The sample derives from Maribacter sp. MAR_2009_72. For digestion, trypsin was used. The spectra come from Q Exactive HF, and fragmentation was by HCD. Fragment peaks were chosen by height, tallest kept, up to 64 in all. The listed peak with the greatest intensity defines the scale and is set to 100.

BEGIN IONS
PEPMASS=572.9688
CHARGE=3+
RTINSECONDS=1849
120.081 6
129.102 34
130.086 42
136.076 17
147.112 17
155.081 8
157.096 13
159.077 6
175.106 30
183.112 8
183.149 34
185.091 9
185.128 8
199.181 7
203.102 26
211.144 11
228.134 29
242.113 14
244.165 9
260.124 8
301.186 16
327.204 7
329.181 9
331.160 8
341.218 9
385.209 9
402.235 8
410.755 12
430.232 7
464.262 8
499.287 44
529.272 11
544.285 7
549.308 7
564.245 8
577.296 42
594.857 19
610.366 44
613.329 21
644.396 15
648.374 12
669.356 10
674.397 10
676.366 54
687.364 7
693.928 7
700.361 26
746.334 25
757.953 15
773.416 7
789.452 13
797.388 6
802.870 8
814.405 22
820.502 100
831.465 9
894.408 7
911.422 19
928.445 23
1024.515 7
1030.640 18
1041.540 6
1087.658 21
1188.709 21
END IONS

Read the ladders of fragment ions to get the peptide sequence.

Converting the precursor at m/z 572.9688 (3+) to neutral mass gives 1715.885 Da.

y series from the C-terminal end, starting value H2O + H+ (19.018):
y1 147.112: +128.094 = K
y2 244.165: +97.053 = P
y3 301.186: +57.021 = G
y4 402.235: +101.049 = T
y5 499.287: +97.052 = P
y6 613.329: +114.042 = N
y7 700.361: +87.032 = S
y8 814.405: +114.044 = N
y9 928.445: +114.040 = N
y10 1041.540: +113.095 = L/I
Mass difference, last y ion to MH+: 675.35 = a gap that this step does not resolve

For the b series, read from the N-terminus and start from a proton (1.007):
b ion 577.296: +576.289 = a gap that this step does not resolve
b ion 676.366: +99.070 = V
b ion 789.452: +113.086 = L/I

These singly charged ions give only part of the sequence: [576.289]VLNNSNPTGPK. Each L may be isoleucine.

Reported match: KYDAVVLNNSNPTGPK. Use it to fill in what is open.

KYDAV weighs 576.291, for the gap of 576.289.
Whole peptide: calculated 1715.884 Da, measured 1715.885.

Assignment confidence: 0.99
Ion assignments: 676.366 -> b6 | 499.287 -> y5 | 130.086 -> y1-NH3 | 577.296 -> b5 | 129.102 -> y1-H2O | 700.361 -> y7 | 928.445 -> y9 | 814.405 -> y8 | 613.329 -> y6 | 911.422 -> y9-NH3 | 136.076 -> imm Y | 147.112 -> y1 | 301.186 -> y3 | 789.452 -> b7 | 648.374 -> a6 | 385.209 -> y4-NH3 | 244.165 -> y2 | 402.235 -> y4 | 327.204 -> int VLN | 1041.540 -> y10
Apparently also in the isolation window: TTGAVVTGPIPLPTHKK, 3+, precursor 573.00. Ions: 203.102 -> b2 | 260.124 -> b3 | 331.160 -> b4 | 430.232 -> b5 | 610.366 -> y5 | 687.364 -> b8 | 820.502 -> y7 | 1030.640 -> y9 | 1087.658 -> y10 | 1188.709 -> y11